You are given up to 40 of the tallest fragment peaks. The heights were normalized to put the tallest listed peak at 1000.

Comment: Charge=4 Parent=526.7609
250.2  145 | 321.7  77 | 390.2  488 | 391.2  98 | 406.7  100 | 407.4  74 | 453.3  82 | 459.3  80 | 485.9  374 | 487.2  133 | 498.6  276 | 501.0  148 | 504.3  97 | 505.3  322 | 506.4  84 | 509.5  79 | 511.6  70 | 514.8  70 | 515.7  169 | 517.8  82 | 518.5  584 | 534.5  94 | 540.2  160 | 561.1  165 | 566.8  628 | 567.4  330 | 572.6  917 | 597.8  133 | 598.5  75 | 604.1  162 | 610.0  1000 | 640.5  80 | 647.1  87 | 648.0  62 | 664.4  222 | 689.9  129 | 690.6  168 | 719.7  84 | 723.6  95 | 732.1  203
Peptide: NYKDELPRFELGHN[Deamidated]GASR
Confidence: likely
Alternative assignments: N[Deamidated]YKDELPRFELGHNGASR [long shot]
Too few site-determining ions to place the modification firmly.
Assignments (best match):
m/z 390.2: y(4)
m/z 505.3: y(5)
m/z 321.7: y(6)^2
m/z 485.9: y(13)^3
m/z 567.4: y(15)^3
m/z 610.0: y(16)^3
m/z 664.4: y(17)^3
m/z 647.1: b(10)^2
m/z 732.1: b(12)^2
m/z 572.6: b(14)^3
m/z 504.3: b(4)-NH3
m/z 250.2: a(2)
m/z 391.2: y(4) 13C
m/z 506.4: y(5) 13C

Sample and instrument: Species sampled: Staphylococcus aureus subsp. aureus str. Newman. Sample details: strain: Newman; material: cells; medium: chemically defined medium without methionine; treatment: methionine addition after methionine deprivation; dose: 10 mM methionine; time: 60 min after methionine addition; method: Orbitrap Elite, label-free. The peptides result from digestion with trypsin. Peptide fragmentation: CID. Fragment masses are of low resolution, good to about 0.5 m/z.